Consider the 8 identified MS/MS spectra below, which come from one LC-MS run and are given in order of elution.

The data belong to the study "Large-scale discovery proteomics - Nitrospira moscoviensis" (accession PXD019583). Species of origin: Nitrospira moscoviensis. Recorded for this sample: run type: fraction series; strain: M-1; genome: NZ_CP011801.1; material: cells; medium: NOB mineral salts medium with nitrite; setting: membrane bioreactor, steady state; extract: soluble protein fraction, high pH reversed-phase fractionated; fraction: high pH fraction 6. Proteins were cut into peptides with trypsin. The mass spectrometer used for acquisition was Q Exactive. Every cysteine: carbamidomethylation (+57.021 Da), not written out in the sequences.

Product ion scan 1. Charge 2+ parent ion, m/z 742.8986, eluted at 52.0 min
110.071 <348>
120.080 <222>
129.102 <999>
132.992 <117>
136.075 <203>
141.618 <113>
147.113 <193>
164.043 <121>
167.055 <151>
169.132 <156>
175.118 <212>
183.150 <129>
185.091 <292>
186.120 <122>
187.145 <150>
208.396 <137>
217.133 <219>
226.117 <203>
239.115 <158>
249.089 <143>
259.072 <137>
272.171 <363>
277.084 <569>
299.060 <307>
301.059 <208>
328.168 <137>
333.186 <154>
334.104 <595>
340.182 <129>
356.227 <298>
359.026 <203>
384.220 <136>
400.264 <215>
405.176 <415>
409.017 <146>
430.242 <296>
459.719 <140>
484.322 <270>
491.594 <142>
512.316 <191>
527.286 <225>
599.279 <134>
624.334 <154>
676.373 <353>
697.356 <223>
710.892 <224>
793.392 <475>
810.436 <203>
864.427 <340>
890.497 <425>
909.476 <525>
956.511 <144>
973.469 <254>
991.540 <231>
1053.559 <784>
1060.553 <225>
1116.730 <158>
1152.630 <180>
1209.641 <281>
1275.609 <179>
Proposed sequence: KGGVGLPIEGM(+15.99)PWK [0.90]
Calculated monoisotopic mass: 1483.7857 Da; Share of listed intensity explained: 27%; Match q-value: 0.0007; Order not shown by the fragments: K1-G2, G3-L6, P7-M11
Identified fragments: {"129.102": "y1-H2O", "147.113": "y1", "186.120": "b2", "226.117": "b3-NH3", "333.186": "y2", "430.242": "y3", "484.322": "a6", "512.316": "b6", "710.892": "p-CH4SO++", "890.497": "b10-H2O", "909.476": "y8-CH4SO", "973.469": "y8", "1152.630": "b12"}

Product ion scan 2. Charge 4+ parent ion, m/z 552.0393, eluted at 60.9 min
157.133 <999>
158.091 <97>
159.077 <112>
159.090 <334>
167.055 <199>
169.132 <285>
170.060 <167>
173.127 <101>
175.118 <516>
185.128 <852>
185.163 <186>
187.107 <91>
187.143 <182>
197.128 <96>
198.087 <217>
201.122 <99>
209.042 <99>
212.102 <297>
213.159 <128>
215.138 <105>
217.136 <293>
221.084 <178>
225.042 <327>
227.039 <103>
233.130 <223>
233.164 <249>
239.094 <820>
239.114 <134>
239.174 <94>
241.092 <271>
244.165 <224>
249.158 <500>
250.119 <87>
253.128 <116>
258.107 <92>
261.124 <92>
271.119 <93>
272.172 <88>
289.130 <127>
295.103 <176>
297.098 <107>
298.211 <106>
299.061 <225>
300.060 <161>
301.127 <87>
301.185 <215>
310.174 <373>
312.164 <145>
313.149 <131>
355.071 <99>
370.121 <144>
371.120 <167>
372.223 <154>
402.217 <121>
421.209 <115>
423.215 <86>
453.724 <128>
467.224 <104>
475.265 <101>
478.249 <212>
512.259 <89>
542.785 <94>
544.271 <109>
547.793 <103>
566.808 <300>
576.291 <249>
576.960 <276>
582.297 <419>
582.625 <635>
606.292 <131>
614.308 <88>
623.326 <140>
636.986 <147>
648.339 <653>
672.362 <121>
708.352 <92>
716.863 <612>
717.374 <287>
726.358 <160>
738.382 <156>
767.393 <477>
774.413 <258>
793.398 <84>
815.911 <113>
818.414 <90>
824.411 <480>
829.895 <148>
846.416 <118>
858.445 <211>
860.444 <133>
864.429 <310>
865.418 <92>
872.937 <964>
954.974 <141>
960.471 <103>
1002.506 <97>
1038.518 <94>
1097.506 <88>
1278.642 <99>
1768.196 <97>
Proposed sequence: IAIYPNTHYLIAPDRYER [0.99]
Calculated monoisotopic mass: 2204.1378 Da; Share of listed intensity explained: 39%; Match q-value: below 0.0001; Order not shown by the fragments: I1-A2, A12-D14, Y16-E17
Identified fragments: {"157.133": "a2", "158.091": "y1-NH3", "175.118": "y1", "185.128": "b2", "298.211": "b3", "312.164": "y4++", "313.149": "int(PNT)", "453.724": "y7++", "467.224": "y3", "478.249": "y11+++", "566.808": "y9++", "582.297": "y14+++", "606.292": "y4-NH3", "623.326": "y4", "648.339": "y10++", "672.362": "b6", "708.352": "y11-NH3++", "716.863": "y11++", "726.358": "int(PNTHYL)", "767.393": "y12++", "815.911": "y13-NH3++", "824.411": "y13++", "864.429": "y14-NH3++", "872.937": "y14++", "1002.506": "y8-NH3", "1278.642": "y10-NH3"}

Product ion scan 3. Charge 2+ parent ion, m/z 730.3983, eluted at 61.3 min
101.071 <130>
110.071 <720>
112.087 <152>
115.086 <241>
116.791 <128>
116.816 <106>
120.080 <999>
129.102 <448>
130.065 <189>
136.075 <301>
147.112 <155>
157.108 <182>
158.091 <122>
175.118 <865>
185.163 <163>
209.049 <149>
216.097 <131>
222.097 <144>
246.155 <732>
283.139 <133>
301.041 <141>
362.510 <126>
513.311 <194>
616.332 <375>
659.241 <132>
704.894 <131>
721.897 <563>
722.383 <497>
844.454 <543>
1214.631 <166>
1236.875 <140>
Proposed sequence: RLFQALDQLEAR [0.85]
Calculated monoisotopic mass: 1458.7943 Da; Share of listed intensity explained: 43%; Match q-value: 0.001; Order not shown by the fragments: R1-D7, Q8-E10
Identified fragments: {"101.071": "immonium Q", "120.080": "immonium F", "158.091": "y1-NH3", "175.118": "y1", "246.155": "y2", "616.332": "y5", "844.454": "b7", "1214.631": "b10"}

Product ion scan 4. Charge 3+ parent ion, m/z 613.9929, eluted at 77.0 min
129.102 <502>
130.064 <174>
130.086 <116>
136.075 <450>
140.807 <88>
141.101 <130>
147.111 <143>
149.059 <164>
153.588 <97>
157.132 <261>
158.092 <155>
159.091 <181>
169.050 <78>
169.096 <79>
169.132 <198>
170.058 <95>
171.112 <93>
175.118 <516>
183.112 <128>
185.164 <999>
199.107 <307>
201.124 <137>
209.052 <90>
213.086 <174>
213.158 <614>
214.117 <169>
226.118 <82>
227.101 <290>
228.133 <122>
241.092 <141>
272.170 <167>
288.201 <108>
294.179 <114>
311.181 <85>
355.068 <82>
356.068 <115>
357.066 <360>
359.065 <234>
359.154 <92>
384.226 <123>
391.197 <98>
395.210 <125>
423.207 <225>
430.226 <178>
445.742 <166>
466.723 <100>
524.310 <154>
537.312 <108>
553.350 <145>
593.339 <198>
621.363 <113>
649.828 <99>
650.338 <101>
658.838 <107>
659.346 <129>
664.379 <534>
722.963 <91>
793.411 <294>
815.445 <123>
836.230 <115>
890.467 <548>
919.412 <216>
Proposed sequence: VLVDPPPMTPEAGTFIR [0.99]
Calculated monoisotopic mass: 1838.9601 Da; Share of listed intensity explained: 40%; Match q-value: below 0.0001; Order not shown by the fragments: V1-L2, V3-P5, P7-T9, G13-F15
Identified fragments: {"158.092": "y1-NH3", "175.118": "y1", "185.164": "a2", "213.158": "b2", "288.201": "y2", "359.154": "int(EAGT)", "423.207": "int(PPPM)", "445.742": "y8++", "524.310": "b5", "593.339": "y5", "621.363": "b6", "649.828": "y12-H2O++", "658.838": "y12++", "664.379": "y6", "793.411": "y7", "890.467": "y8"}

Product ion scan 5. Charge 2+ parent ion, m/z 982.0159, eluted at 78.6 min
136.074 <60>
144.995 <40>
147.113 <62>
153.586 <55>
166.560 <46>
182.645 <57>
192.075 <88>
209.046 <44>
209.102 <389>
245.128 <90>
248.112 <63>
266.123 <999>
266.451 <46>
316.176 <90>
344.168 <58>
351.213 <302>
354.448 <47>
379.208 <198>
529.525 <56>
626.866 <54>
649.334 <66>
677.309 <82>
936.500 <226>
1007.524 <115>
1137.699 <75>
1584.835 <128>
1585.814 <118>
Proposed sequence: AHGIPFYVAAPYSTIDLK [0.90]
Calculated monoisotopic mass: 1962.0251 Da; Share of listed intensity explained: 76%; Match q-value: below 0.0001; Order not shown by the fragments: A1-H2, P5-A9, P11-L17
Identified fragments: {"136.074": "immonium Y", "147.113": "y1", "209.102": "b2", "245.128": "int(PF)", "248.112": "b3-H2O", "266.123": "b3", "351.213": "a4", "379.208": "b4", "649.334": "int(PFYVAA)", "677.309": "int(PYSTID)", "936.500": "y8", "1007.524": "y9", "1584.835": "y14"}

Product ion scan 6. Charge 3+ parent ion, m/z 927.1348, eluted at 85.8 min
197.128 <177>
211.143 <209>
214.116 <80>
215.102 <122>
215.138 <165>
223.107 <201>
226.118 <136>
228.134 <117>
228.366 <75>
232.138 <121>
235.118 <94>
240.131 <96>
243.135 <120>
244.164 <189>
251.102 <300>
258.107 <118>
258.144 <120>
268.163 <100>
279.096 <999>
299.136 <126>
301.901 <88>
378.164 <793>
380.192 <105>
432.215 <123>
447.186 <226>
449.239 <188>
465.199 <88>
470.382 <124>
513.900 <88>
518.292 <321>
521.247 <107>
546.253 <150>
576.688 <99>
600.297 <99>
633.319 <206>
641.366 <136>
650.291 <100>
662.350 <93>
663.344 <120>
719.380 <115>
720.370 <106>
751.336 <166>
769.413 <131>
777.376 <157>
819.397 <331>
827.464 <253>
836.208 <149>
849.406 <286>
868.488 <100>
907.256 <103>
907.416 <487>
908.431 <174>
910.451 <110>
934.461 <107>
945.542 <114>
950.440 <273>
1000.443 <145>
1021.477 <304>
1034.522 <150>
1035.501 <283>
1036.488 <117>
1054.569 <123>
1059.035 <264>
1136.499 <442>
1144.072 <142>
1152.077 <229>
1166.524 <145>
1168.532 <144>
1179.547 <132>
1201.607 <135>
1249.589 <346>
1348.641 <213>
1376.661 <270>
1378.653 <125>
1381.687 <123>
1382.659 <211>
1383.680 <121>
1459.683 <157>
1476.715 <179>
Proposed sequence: YDVVSVGQLDKVQVIDAMWDNKEK [0.99]
Calculated monoisotopic mass: 2778.3898 Da; Share of listed intensity explained: 42%; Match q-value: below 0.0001; Order not shown by the fragments: Y1-D2, S5-V6, G7-V12, N21-K24
Identified fragments: {"215.102": "int(DV)", "228.134": "int(VQ)", "251.102": "a2", "258.144": "y2-H2O", "279.096": "b2", "378.164": "b3", "518.292": "y4", "546.253": "b5-H2O", "633.319": "y5", "663.344": "b6", "819.397": "y6", "950.440": "y7", "1021.477": "y8", "1059.035": "y18++", "1136.499": "y9", "1152.077": "y20++", "1201.607": "y21++", "1249.589": "y10", "1348.641": "y11", "1459.683": "y12-NH3", "1476.715": "y12"}

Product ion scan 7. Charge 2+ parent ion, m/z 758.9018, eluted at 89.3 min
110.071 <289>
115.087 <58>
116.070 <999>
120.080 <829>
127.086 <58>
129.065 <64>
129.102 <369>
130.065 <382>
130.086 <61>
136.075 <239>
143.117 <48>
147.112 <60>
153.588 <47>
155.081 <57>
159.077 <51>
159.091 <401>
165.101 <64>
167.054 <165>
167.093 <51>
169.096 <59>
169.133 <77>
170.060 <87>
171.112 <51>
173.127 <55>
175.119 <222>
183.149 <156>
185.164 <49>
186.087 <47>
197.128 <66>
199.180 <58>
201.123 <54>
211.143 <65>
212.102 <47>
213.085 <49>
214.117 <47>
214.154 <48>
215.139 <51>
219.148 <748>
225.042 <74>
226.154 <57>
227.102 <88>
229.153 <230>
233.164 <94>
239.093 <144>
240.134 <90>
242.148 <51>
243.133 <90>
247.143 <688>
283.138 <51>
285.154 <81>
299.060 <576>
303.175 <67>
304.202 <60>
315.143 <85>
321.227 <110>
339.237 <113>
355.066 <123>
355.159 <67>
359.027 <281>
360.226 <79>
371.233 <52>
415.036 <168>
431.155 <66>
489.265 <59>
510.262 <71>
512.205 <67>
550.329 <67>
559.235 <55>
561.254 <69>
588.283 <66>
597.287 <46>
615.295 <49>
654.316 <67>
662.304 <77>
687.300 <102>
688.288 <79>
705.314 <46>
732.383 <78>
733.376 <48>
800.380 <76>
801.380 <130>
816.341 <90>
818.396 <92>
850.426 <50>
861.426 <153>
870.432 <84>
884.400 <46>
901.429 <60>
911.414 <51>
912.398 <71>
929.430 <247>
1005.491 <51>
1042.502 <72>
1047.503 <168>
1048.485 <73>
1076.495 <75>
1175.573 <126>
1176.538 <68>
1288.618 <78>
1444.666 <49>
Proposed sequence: VFIEKDEWQLLP [0.99]
Calculated monoisotopic mass: 1515.7973 Da; Share of listed intensity explained: 37%; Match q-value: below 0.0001; Order not shown by the fragments: V1-F2, K5-D6
Identified fragments: {"116.070": "y1", "120.080": "immonium F", "159.091": "immonium W", "211.143": "y2-H2O", "219.148": "a2", "229.153": "y2", "247.143": "b2", "360.226": "b3", "431.155": "int(DEW)", "489.265": "b4", "588.283": "b9++", "732.383": "b6", "861.426": "b7", "1047.503": "b8", "1175.573": "b9"}

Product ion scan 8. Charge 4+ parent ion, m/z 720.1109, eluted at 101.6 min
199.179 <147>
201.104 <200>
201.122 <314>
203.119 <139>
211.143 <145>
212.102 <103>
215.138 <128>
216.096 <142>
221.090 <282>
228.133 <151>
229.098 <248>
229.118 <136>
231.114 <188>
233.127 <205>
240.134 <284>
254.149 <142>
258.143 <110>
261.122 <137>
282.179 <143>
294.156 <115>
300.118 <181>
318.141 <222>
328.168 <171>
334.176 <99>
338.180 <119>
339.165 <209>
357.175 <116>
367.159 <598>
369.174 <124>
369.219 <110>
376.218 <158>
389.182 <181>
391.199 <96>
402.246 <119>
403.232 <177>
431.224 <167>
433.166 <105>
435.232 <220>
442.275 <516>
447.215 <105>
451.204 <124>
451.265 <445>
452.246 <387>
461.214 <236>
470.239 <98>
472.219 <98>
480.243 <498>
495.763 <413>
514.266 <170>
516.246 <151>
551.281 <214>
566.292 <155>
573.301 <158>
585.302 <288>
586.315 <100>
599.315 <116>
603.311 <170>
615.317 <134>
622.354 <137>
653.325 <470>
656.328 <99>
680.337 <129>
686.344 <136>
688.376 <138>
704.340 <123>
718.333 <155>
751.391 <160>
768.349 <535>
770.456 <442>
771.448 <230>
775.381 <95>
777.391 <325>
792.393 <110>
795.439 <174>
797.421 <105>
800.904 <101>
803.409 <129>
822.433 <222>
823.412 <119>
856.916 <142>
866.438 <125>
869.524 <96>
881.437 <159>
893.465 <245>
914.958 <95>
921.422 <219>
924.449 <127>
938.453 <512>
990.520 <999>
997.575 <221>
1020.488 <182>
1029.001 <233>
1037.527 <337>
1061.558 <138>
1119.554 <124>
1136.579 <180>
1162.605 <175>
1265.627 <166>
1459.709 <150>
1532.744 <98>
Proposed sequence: GYIGTVMVPMVQAAGHEVVGLDSDLYR [0.99]
Calculated monoisotopic mass: 2876.4201 Da; Share of listed intensity explained: 32%; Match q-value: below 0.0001; Order not shown by the fragments: G1-Y2, T5-V8, P9-M10, V11-A14, G15-H16, Y26-R27
Identified fragments: {"221.090": "b2", "240.134": "int(GTV-H2O)", "258.143": "int(GTV)", "328.168": "int(MVP)", "334.176": "b3", "338.180": "y2", "389.182": "int(GTVM)", "391.199": "b4", "451.265": "y3", "461.214": "y8-NH3++", "566.292": "y4", "573.301": "b6-H2O", "653.325": "y5", "686.344": "y19+++", "704.340": "b7-H2O", "768.349": "y6", "792.393": "y15-H2O++", "803.409": "b8-H2O", "856.916": "y16-NH3++", "881.437": "y7", "914.958": "y17++", "921.422": "y8-NH3", "938.453": "y8", "1020.488": "y9-NH3", "1029.001": "y19++", "1037.527": "y9", "1119.554": "y10-NH3", "1136.579": "y10", "1265.627": "y11", "1459.709": "y13"}